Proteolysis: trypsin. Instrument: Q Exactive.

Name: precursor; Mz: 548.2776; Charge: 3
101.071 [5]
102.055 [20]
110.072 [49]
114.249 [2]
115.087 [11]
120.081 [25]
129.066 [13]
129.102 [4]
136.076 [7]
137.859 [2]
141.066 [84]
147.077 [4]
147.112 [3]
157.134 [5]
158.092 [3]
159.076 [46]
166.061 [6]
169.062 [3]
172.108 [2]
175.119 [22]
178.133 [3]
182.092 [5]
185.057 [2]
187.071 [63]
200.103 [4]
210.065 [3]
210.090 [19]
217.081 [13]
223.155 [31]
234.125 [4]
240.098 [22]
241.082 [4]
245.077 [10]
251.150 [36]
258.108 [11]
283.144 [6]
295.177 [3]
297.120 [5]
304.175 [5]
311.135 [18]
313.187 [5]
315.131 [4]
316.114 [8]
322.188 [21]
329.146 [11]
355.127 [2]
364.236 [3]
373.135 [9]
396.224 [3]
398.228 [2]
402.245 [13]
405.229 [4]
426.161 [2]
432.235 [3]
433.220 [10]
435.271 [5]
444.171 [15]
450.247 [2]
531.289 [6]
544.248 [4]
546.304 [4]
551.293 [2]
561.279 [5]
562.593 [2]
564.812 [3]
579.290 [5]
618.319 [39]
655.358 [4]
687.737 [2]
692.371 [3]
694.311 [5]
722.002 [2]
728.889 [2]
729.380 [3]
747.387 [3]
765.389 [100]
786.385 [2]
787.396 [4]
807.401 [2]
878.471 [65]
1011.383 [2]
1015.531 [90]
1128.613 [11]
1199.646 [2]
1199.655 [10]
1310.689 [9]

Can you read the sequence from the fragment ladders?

Precursor m/z = 548.2776, charge = 3+, neutral mass = 1641.811 Da.

Reading the y ions from the C-terminus, with water plus a proton (19.018) as the start:
y1 175.119: +156.101 = R
y3 402.245: +227.126 = tentatively A + R, or L/I + N, or Q + V, order unknown
y4 531.289: +129.044 = E
y5 618.319: +87.030 = S
y6 765.389: +147.070 = F
y7 878.471: +113.082 = L/I
y8 1015.531: +137.060 = H
y9 1128.613: +113.082 = L/I
y10 1199.655: +71.042 = A
From the last y ion up to MH+: 443.16 = a gap, not read here

The b-ion series, read from the N-terminus, with a start of 1.007 (one proton):
b? 187.071: +186.064 = tentatively W, or A + D, or E + G, order unknown
b? 316.114: +129.043 = E
b? 444.171: +128.057 = Q

Reading, N- to C-terminus: [186.064]EQALHLFSE[227.126]R (unresolved stretches are given as masses). L = Leu or Ile.

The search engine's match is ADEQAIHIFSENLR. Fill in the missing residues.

Gap 186.064 -> AD (186.064)
Gap 227.126 -> NL (227.127)
Peptide mass: 1641.811 Da (calculated).

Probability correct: 0.99
Interpreted peaks:
175.119 → y1
402.245 → y3
531.289 → y4
618.319 → y5
765.389 → y6
878.471 → y7
1015.531 → y8
1128.613 → y9
564.812 → y9++
1199.655 → y10
728.889 → y12++
786.385 → y13++
187.071 → b2
316.114 → b3
444.171 → b4
158.092 → y1-NH3
747.387 → y6-H2O
1310.689 → y11-NH3
655.358 → y11-H2O++
169.062 → b2-H2O
426.161 → b4-H2O
159.076 → a2
172.108 → internal-QA-CO
200.103 → internal-QA
217.081 → internal-SE
223.155 → internal-IH-CO
240.098 → internal-EQ-H2O
245.077 → internal-DE
251.150 → internal-IH
258.108 → internal-EQ
311.135 → internal-EQA-H2O
313.187 → internal-QAI
322.188 → internal-AIH
329.146 → internal-EQA
355.127 → internal-DEQ-H2O
364.236 → internal-IHI
373.135 → internal-DEQ
435.271 → internal-AIHI
450.247 → internal-QAIH
101.071 → immonium Q
102.055 → immonium E
110.072 → immonium H
120.081 → immonium F